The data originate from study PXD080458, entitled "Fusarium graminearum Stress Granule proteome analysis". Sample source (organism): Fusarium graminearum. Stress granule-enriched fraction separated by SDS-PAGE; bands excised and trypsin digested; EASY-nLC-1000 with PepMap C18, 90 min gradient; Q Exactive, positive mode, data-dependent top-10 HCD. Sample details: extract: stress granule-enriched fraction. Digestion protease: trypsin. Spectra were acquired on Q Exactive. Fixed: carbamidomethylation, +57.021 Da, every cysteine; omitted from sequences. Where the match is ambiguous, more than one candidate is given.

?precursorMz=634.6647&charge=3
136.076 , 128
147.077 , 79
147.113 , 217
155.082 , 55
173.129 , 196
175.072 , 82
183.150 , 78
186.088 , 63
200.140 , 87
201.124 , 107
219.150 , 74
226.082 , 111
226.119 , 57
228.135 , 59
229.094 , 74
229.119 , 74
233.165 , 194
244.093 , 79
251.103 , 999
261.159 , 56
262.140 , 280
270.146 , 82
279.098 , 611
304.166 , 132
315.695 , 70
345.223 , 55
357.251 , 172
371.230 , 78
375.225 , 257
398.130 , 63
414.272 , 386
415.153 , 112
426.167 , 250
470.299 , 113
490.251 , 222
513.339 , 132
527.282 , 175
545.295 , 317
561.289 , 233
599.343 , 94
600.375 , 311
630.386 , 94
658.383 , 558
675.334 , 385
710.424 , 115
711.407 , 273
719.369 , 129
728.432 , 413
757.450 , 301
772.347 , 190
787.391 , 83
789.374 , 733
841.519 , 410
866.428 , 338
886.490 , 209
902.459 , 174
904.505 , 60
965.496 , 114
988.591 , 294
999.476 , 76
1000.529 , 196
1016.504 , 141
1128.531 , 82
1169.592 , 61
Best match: SSIKEIVENLNNADLDK [high, 99%]
PTMs: none
Formula: C80H136N22O31
Precursor error: -1.0 ppm
Intensity explained: 49%
Backbone bonds with an ion: 13 of 16
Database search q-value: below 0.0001
Order not fixed by the main ion series: I3-E5
Ion assignments: 147.08 a2, 147.11 y1, 173.13 internal SI-CO, 175.07 b2, 186.09 internal NA, 200.14 internal NL-CO, 201.12 internal SI, 226.08 internal EN-H2O, 228.14 internal NL, 229.09 internal NN, 229.12 internal VE, 244.09 internal EN, 262.14 y2, 270.15 b3-H2O, 371.23 internal IKE, 375.23 y3, 470.30 internal KEIV, 490.25 y4, 527.28 b5-H2O, 545.30 b5, 561.29 y5, 630.39 a6, 658.38 b6, 675.33 y6, 757.45 b7, 772.35 y7-NH3, 789.37 y7, 886.49 b8, 902.46 y8, 999.48 y9-NH3, 1000.53 b9, 1016.50 y9